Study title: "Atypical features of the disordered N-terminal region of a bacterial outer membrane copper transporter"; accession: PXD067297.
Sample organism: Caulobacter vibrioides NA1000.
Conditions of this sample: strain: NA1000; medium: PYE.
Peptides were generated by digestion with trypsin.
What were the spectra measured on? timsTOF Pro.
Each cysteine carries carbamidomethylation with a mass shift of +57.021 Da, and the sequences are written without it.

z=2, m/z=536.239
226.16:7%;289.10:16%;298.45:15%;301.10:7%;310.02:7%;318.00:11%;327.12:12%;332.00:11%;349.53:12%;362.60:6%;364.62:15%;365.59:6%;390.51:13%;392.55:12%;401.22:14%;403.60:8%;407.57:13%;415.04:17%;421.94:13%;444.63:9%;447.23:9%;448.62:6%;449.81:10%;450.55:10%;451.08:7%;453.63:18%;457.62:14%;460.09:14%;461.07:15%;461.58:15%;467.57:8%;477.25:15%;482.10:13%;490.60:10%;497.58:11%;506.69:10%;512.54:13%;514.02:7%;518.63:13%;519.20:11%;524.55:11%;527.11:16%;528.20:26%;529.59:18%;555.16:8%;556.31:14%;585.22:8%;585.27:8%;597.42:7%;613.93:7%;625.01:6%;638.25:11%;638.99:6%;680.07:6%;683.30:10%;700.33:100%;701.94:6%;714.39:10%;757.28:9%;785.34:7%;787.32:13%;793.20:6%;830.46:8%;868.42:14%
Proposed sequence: ENGAPSDPER
Confidence: toss-up
Other contenders: none
Peak identities:
226.16:7% ?;289.10:16% ?;298.45:15% ?;301.10:7% ?;310.02:7% ?;318.00:11% ?;327.12:12% ?;332.00:11% ?;349.53:12% ?;362.60:6% ?;364.62:15% ?;365.59:6% ?;390.51:13% ?;392.55:12% ?;401.22:14% y3;403.60:8% ?;407.57:13% ?;415.04:17% ?;421.94:13% ?;444.63:9% ?;447.23:9% ?;448.62:6% ?;449.81:10% ?;450.55:10% ?;451.08:7% ?;453.63:18% ?;457.62:14% ?;460.09:14% ?;461.07:15% ?;461.58:15% ?;467.57:8% ?;477.25:15% ?;482.10:13% ?;490.60:10% ?;497.58:11% ?;506.69:10% ?;512.54:13% ?;514.02:7% ?;518.63:13% ?;519.20:11% ?;524.55:11% ?;527.11:16% ?;528.20:26% ?;529.59:18% ?;555.16:8% ?;556.31:14% ?;585.22:8% ?;585.27:8% y5-H2O;597.42:7% ?;613.93:7% ?;625.01:6% ?;638.25:11% ?;638.99:6% ?;680.07:6% ?;683.30:10% y6-NH3;700.33:100% y6;701.94:6% ?;714.39:10% ?;757.28:9% ?;785.34:7% ?;787.32:13% ?;793.20:6% ?;830.46:8% ?;868.42:14% ?